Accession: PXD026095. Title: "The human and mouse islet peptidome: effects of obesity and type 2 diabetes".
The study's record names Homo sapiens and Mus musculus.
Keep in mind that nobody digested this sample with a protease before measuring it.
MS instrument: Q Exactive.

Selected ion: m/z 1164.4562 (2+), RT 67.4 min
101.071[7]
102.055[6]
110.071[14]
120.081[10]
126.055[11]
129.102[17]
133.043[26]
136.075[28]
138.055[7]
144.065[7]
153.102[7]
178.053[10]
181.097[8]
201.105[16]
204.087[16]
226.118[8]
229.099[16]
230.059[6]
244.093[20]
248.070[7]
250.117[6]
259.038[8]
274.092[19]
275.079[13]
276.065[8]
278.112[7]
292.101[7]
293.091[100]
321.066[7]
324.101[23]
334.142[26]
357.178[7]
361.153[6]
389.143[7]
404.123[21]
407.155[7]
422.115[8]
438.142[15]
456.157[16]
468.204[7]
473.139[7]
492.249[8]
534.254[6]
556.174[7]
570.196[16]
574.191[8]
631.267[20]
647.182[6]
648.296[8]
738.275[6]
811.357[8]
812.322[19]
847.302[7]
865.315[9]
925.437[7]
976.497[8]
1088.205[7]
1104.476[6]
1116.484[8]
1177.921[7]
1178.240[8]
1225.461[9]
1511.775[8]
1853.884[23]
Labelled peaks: y2 +C[Carbamidomethyl]N at 293.091 | y3 +Y at 456.157 | y4 +N at 570.196 | y6 +LE at 812.322 | b2 +DQ at 244.093 | b3 +C[Carbamidomethyl] at 404.123 | b7 at 865.315 | b10 +C[Carbamidomethyl]SL at 1225.461 | y2-H2O at 275.079 | y2-NH3 at 276.065 | y3-H2O at 438.142 | b7-H2O at 847.302 | int. LEN at 357.178 | int. SIC[Carbamidomethyl] at 361.153 | int. ENY-H2O at 389.143 | int. ENY at 407.155 | int. C[Carbamidomethyl]C[Carbamidomethyl]T at 422.115 | int. YQLE at 534.254 | immonium Q at 101.071 | immonium E at 102.055 | immonium C(cam) at 133.043 | immonium Y at 136.075
Possible sequences:
* DQC[Carbamidomethyl]C[Carbamidomethyl]TSIC[Carbamidomethyl]SLYQLENYC[Carbamidomethyl]N (0.90)
Calculated mass: 2326.8963 Da; Share of listed intensity explained: 46%; Bond coverage: 8 of 17; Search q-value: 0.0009; Precursor neutral mass: 2326.898 Da